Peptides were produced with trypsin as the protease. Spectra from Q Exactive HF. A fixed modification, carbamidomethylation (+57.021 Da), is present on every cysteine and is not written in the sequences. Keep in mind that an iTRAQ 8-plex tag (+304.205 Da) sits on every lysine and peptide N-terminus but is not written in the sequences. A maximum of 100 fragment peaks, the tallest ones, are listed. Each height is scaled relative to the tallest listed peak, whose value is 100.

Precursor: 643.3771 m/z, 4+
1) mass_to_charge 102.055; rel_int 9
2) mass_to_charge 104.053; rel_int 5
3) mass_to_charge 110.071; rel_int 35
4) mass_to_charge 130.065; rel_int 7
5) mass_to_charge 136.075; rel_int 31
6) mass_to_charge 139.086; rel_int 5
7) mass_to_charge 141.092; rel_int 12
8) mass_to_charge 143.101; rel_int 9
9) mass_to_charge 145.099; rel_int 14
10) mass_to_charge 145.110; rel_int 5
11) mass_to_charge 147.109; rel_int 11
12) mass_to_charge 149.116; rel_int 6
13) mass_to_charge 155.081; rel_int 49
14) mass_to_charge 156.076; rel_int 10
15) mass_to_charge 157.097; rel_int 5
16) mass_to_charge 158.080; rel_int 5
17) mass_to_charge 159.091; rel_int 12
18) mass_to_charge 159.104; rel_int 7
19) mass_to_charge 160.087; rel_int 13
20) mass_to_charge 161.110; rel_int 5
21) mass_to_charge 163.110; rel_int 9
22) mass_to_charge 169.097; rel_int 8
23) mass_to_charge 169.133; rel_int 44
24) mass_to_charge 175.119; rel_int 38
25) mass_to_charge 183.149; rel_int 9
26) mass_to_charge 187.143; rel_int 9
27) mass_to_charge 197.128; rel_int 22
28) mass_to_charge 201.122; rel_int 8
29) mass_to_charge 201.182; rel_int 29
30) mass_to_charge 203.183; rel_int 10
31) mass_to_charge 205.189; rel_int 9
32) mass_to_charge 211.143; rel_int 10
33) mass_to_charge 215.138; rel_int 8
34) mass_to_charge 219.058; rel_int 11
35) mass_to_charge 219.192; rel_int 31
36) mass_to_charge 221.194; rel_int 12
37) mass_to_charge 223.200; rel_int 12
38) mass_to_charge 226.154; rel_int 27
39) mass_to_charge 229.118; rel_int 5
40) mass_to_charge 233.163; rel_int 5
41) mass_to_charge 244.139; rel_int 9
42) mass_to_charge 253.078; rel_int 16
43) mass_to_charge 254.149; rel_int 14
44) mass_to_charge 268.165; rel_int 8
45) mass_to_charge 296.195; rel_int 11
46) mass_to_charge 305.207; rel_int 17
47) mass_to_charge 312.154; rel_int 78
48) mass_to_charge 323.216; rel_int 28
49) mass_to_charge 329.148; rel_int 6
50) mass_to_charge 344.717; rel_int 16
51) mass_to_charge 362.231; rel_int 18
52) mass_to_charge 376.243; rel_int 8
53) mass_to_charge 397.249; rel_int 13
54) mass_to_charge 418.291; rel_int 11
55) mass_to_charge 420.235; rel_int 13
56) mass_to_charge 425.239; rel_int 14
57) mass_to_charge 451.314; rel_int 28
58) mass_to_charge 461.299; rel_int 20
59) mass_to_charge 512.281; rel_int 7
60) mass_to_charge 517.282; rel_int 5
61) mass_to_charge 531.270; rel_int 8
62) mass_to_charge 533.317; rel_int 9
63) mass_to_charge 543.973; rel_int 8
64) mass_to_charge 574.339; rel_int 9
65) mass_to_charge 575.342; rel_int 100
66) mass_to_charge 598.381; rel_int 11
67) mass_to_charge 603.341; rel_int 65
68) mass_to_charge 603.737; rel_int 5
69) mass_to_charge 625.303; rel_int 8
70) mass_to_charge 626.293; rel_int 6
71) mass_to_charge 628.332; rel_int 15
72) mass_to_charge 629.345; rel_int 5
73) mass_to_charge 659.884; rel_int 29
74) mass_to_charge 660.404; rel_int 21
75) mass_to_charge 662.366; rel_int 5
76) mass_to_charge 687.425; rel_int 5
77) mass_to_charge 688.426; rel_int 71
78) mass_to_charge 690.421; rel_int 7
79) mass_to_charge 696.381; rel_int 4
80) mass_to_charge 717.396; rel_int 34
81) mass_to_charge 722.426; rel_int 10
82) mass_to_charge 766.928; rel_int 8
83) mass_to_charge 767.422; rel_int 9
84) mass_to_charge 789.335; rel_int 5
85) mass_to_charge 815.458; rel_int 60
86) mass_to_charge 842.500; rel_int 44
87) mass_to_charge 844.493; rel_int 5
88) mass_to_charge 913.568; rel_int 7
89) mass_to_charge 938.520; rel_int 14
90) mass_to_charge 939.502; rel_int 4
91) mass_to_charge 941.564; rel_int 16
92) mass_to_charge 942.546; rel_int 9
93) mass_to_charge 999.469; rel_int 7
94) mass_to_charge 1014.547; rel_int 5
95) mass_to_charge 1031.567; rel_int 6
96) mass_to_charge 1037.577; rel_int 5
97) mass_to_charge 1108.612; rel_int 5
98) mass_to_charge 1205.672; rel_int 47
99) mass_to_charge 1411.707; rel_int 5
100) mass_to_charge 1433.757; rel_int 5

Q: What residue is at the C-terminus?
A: That is arginine (R).

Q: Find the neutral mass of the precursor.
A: Neutral mass: 2569.479 Da; formula: (m/z − 1.00728) × 4.

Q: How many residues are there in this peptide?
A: The peptide has 19 residues.

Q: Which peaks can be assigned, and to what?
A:
175.119,y1
938.520,y5
1037.577,y6
1108.612,y7
1205.672,y8
603.341,y8^2
659.884,y9^2
717.396,y10^2
766.928,y11^2
815.458,y12^2
543.973,y12^3
362.231,b1
461.299,b2
575.342,b3
688.426,b4
842.500,b6
941.564,b7
913.568,a7
254.149,internal PGV
268.165,internal LPG
296.195,internal VPV
312.154,internal PVD
425.239,internal PVDL
102.055,imm E
767.422,y11^2 isotope

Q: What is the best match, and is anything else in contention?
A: GVNLPGVPVDLPAVSEKDR - 99%

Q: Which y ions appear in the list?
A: y1, y5, y6, y7, y8, y9, y10, y11 and y12.

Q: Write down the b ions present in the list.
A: b1, b2, b3, b4, b6 and b7.